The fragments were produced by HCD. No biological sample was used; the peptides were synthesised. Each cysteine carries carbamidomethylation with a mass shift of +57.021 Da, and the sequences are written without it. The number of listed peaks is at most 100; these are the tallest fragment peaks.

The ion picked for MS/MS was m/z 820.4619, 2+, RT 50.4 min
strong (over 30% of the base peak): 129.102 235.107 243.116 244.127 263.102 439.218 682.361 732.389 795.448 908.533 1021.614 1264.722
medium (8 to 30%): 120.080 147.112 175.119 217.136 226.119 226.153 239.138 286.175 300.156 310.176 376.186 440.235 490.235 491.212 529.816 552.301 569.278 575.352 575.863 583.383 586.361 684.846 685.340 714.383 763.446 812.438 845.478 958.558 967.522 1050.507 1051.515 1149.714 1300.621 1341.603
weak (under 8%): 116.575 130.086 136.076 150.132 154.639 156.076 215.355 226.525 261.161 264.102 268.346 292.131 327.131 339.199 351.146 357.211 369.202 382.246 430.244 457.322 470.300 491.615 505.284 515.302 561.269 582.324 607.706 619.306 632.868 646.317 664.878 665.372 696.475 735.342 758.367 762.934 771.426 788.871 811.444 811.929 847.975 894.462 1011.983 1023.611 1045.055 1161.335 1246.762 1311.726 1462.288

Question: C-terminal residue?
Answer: Arginine, R.

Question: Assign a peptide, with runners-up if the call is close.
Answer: DFIDKLLILEAGHR
Confidence: confident, 99%

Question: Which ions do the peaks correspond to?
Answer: 908.53 y8, 1021.61 y9, 795.45 y7, 682.36 y6, 263.10 b2, 732.39 b6, 235.11 a2, 244.13 int DK, 1264.72 y11, 440.24 y4, 175.12 y1, 569.28 y5, 714.38 b6-H2O, 376.19 b3, 120.08 imm. F, 845.48 b7, 1149.71 y10, 491.21 b4, 575.35 y10 2+, 958.56 b8, 811.44 precursor-H2O 2+, 619.31 b5, 632.87 y11 2+, 762.93 y13 2+, 357.21 int IDK, 369.20 y3, 664.88 b12 2+, 261.16 int FI, 1311.73 b12-NH3